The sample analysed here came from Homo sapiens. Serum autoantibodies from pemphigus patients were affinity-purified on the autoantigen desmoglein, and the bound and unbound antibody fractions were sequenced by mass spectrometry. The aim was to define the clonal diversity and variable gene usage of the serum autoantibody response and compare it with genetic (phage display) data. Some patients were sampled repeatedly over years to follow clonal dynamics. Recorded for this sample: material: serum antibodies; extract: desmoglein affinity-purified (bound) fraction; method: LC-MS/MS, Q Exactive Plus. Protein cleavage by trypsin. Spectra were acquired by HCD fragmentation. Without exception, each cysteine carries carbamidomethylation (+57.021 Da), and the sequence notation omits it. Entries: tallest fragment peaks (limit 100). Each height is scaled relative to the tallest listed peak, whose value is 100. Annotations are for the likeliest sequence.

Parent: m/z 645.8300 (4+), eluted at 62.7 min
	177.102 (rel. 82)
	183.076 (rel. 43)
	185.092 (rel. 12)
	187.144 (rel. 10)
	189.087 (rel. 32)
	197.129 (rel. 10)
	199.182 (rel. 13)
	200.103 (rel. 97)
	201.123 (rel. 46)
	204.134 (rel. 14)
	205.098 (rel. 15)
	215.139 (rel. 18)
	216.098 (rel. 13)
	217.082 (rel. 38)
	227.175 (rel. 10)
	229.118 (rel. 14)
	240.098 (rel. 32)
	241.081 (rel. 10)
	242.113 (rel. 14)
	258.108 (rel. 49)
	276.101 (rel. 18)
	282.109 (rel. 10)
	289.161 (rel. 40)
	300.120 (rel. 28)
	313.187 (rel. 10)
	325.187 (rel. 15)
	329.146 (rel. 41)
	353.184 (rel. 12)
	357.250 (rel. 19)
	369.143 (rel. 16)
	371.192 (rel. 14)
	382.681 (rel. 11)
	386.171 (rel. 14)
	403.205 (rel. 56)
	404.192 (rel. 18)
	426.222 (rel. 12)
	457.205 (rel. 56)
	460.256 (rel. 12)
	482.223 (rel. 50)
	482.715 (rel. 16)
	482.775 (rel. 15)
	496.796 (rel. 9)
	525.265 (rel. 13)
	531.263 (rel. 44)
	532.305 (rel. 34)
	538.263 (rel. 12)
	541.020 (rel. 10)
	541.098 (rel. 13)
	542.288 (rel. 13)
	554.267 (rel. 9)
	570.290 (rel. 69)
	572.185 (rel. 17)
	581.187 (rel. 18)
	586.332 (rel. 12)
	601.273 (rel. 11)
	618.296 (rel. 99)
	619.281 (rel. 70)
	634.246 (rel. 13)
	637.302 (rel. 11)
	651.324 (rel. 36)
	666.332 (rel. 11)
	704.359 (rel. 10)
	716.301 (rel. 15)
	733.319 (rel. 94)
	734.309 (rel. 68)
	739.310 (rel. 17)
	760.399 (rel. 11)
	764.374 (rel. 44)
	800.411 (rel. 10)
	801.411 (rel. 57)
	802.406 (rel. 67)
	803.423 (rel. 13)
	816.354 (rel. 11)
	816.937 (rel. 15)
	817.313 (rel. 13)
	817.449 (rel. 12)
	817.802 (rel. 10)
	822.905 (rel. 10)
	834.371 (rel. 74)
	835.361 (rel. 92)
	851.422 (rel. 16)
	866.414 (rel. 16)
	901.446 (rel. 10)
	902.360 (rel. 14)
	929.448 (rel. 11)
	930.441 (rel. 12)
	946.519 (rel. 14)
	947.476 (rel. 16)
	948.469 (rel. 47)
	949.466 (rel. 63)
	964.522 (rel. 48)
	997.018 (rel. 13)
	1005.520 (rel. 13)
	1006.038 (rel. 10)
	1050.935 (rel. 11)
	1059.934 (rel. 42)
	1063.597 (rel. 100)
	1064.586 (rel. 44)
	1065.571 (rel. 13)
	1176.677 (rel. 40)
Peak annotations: [(289.161, "y2"), (403.205, "y3"), (531.263, "y4"), (618.296, "y5"), (733.319, "y6"), (834.371, "y7"), (1005.520, "y18++"), (200.103, "b2"), (329.146, "b3"), (457.205, "b4"), (570.290, "b5"), (816.937, "b15++"), (601.273, "y5-NH3"), (716.301, "y6-NH3"), (816.354, "y7-H2O"), (929.448, "y8-H2O"), (997.018, "y18-NH3++"), (183.076, "b2-NH3"), (353.184, "internal EQI-H2O"), (371.192, "internal EQI"), (651.324, "internal PPGVYH")]
Interpretation: AQEQIPPGVYHISLVLTDSQNNR as its M+1 isotope (90%)
PTMs: none
Formula: C112H179N33O37
Calculated monoisotopic mass: 2578.3140 Da
Share of listed intensity explained: 31%